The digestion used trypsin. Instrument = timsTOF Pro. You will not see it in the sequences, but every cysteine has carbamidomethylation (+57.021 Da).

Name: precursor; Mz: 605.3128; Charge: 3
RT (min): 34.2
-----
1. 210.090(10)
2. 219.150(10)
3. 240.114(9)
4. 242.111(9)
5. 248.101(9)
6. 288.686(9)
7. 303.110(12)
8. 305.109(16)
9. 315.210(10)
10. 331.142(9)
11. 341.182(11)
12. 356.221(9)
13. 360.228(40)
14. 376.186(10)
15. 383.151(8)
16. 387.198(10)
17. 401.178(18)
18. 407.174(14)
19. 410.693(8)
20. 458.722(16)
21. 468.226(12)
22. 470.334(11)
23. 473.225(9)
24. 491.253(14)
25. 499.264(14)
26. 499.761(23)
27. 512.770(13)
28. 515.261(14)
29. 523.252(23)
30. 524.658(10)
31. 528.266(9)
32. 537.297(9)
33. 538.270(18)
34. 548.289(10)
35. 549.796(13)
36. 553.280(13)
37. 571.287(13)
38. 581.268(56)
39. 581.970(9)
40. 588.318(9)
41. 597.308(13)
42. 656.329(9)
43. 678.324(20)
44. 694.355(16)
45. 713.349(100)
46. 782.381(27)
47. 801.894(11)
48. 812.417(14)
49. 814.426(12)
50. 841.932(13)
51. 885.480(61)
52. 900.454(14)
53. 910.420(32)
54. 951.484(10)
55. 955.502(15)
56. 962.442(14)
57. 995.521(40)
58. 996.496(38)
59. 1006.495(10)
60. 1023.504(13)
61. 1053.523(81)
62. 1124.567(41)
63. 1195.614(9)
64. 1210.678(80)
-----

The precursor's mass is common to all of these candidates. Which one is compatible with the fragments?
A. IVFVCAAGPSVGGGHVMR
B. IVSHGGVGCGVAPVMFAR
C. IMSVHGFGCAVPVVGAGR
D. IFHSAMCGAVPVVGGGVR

The answer is IVFVCAAGPSVGGGHVMR, option A. Per candidate, the matched b and y ions number 8 for A, 1 for B, 1 for C and 0 for D.

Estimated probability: 0.99
Peak annotations:
ion	m/z
int(GPS)	242.111
int(CAA)	303.110
int(VCA)	331.142
int(GPSV)	341.182
b3	360.228
int(FVC)	407.174
y6	656.329
y14++	678.324
y7	713.349
y8	812.417
y10	996.496
y11	1053.523
y12	1124.567